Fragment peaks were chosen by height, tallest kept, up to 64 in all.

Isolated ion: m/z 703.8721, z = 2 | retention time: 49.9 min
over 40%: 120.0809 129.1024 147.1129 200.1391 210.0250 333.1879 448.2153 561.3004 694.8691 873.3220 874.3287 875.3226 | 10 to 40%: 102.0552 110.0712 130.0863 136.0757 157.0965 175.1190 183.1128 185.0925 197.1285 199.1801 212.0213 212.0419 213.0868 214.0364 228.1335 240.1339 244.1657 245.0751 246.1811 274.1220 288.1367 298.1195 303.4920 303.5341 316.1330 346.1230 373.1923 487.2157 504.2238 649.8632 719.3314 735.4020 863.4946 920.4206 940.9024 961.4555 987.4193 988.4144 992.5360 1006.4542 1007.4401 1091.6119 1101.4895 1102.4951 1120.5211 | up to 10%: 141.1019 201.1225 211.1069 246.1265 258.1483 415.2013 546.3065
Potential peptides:
* (ac)-C(cam)LVEKGDVAFVK, 75%
Neutral mass: 1405.730 Da
Fragment assignments: imm(E) = 102.06, imm(F) = 120.08, y1-H2O+ = 129.10, y1-NH3+ = 130.09, y1+ = 147.11, y2+ = 246.18, a2+ = 288.14, b2-H2O+ = 298.12, b2+ = 316.13, b3+ = 415.20, y10++ = 546.31, p-H2O++ = 694.87, y7+ = 735.40, y8+ = 863.49, y9+ = 992.54, y10+ = 1091.61

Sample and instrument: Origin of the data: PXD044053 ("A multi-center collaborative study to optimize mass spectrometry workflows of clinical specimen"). Sample from Homo sapiens. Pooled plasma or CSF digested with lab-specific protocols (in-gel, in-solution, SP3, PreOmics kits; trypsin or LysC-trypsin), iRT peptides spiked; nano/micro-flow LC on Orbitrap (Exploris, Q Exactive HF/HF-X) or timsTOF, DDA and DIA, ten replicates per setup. The proteins had been digested by trypsin. Fragmentation = HCD.